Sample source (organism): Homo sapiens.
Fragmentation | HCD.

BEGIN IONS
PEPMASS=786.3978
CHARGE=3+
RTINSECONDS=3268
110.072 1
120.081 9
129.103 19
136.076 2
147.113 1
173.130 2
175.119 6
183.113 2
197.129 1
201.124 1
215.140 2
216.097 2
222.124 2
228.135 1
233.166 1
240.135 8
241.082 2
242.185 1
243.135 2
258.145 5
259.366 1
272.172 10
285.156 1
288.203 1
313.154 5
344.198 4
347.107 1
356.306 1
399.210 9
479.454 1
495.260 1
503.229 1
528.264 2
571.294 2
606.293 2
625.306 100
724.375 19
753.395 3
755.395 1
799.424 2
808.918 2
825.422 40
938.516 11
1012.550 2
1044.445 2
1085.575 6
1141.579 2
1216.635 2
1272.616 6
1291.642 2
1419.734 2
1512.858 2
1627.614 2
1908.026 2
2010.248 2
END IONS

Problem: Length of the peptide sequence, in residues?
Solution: Its length is 20 residues.

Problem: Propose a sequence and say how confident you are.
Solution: KEPSQSLLEEMFLTVPESHR
Assignment confidence: very high

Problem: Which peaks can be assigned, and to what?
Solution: {"imm. H": 110.072, "imm. F": 120.081, "int(SL-CO)": 173.130, "y(1)+": 175.119, "int(SL-H2O)": 183.113, "int(VP)": 197.129, "int(SL)": 201.124, "int(LT)": 215.140, "int(SQ)": 216.097, "b(2)-H2O+": 240.135, "int(LE)": 243.135, "b(2)+": 258.145, "y(5)++": 313.154, "y(3)+": 399.210, "b(10)++": 571.294, "y(5)+": 625.306, "y(6)+": 724.375, "y(7)+": 825.422, "y(8)+": 938.516, "y(9)+": 1085.575, "b(10)+": 1141.579, "b(11)+": 1272.616}

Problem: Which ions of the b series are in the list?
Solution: b2, b10 and b11.

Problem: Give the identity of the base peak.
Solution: At m/z 625.306 the ion is y(5)+, which denotes the last 5 residues (PESHR), charge 1+.

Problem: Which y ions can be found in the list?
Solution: y1, y3, y5, y6, y7, y8 and y9.

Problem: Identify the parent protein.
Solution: Cerebellar degeneration-related protein 2 (CDR2, Q01850), residues 284 to 303.